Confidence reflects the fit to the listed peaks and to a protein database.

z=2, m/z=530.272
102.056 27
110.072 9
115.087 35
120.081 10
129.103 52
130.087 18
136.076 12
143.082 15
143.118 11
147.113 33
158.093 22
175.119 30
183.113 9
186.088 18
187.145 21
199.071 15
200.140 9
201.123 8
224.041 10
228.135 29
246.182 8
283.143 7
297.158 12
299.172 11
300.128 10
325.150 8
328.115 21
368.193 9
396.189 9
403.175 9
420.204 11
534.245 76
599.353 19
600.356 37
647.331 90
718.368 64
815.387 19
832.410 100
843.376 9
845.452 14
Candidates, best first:
- GGINALNNMR, 0.99
PTMs: none | Formula: C42H74N16O14S | Theoretical neutral mass: 1058.5291 Da | Explained intensity: 54% | Bond coverage: 6 of 9 | From protein: FMN-dependent NADPH-azoreductase (azr, O07529) | Species: Bacillus subtilis | Neutral mass: 1058.529 Da
Peak identities: 175.12 (y1+), 420.20 (y3+), 534.25 (y4+), 647.33 (y5+), 718.37 (y6+), 832.41 (y7+), 228.14 (b3+), 158.09 (y1-NH3+), 403.18 (y3-NH3+), 815.39 (y7-NH3+), 325.15 (b4-NH3+), 396.19 (b5-NH3+), 200.14 (a3+), 186.09 (int. NA), 299.17 (int. INA)

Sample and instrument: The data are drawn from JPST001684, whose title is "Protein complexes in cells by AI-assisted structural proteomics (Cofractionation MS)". Sample from Bacillus subtilis subsp. subtilis str. 168. Conditions of this sample: strain: 168. Digestion: trypsin. Instrument = Q Exactive.